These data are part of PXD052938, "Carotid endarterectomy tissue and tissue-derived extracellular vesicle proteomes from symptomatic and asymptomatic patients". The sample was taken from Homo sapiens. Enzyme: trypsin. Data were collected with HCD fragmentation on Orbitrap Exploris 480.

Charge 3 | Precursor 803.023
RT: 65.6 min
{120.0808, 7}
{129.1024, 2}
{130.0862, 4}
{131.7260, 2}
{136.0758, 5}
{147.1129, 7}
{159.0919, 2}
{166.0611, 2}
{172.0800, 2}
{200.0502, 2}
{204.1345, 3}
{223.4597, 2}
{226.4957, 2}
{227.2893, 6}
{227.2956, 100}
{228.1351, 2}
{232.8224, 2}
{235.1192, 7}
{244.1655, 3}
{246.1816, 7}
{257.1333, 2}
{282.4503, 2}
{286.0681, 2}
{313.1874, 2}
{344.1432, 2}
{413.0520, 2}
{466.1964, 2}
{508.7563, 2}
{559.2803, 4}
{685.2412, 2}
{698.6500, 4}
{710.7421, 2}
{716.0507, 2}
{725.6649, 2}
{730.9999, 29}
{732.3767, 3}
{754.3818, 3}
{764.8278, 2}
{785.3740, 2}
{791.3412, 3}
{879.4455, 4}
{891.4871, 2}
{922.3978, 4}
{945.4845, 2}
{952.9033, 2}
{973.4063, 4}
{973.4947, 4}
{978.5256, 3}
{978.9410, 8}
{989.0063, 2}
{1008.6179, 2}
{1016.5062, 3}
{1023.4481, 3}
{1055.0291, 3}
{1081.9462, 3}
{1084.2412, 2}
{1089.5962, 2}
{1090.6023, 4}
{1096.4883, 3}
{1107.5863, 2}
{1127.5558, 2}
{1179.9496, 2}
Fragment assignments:
147.11: y1
246.18: y2
732.38: y6
879.45: y7
1016.51: y8
508.76: y8++
559.28: y9++
922.40: y14++
978.94: y15++
698.65: y16+++
731.00: y17+++
129.10: y1-H2O
130.09: y1-NH3
120.08: imm F
Top hit: TDPHLC(+119.00)DFLETHFLDEEVK
Match probability: 35%
Observed mass: 2406.047 Da